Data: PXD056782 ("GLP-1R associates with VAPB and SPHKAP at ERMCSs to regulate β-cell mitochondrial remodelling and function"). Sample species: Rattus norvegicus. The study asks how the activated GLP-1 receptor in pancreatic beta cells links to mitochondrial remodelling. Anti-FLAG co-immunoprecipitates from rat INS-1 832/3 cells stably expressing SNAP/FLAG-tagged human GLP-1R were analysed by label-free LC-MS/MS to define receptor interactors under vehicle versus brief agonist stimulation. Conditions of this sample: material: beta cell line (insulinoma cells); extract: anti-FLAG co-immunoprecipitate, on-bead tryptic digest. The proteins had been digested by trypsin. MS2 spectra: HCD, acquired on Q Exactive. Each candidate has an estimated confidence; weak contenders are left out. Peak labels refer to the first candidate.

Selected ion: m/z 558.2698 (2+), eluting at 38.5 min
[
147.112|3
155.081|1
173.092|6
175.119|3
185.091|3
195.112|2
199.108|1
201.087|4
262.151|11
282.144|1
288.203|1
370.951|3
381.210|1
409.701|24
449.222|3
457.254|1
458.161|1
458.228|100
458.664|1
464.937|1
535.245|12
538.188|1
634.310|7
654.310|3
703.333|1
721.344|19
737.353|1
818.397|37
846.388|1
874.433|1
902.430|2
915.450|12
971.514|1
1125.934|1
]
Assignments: 173.092 (a2), 175.119 (y1), 185.091 (int(PS)), 195.112 (int(PP)), 201.087 (b2), 262.151 (y2), 282.144 (int(PPS)), 381.210 (int(PPSV)), 409.701 (y8 2+), 449.222 (y9-H2O 2+), 458.228 (y9 2+), 535.245 (y5), 634.310 (y6), 703.333 (y7-H2O), 721.344 (y7), 818.397 (y8), 915.450 (y9)
Possible identities:
1. AEPPSVSGESR, probability 0.99
Modified residues: none
Molecular formula: C45H74N14O19
Monoisotopic mass: 1114.5255 Da
Error: -0.4 ppm
Share of listed intensity explained: 90%
Backbone bonds with an ion: 7 of 10
Observed mass: 1114.525 Da
Order not fixed by the main ion series: A1-E2, S7-E9